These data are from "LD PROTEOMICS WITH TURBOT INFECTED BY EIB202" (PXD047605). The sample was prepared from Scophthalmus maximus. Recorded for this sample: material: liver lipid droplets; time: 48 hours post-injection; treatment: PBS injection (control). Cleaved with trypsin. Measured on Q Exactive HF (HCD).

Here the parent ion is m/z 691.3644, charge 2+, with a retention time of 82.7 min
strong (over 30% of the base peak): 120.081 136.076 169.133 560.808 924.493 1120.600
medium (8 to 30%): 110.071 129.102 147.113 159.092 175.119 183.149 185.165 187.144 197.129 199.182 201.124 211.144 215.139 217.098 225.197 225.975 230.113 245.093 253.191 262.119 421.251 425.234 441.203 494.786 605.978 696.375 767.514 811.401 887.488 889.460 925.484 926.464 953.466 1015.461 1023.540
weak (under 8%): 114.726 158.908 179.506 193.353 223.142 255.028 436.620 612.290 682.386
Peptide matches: {"FNPVLDMLASFK": "firm"}
Modified residues: none
Chemical formula: C65H100N14O17S
Calculated monoisotopic mass: 1380.7112 Da
Error: +2.2 ppm
Share of listed intensity explained: 40%
Bond coverage: 5 of 11
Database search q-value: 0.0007
Precursor neutral mass: 1380.714 Da
Labelled peaks:
y1 147.11
y6 696.38
y7 811.40
y8 924.49
y10 1120.60
y10++ 560.81
b2 262.12
y1-H2O 129.10
b2-NH3 245.09
Imm-F 120.08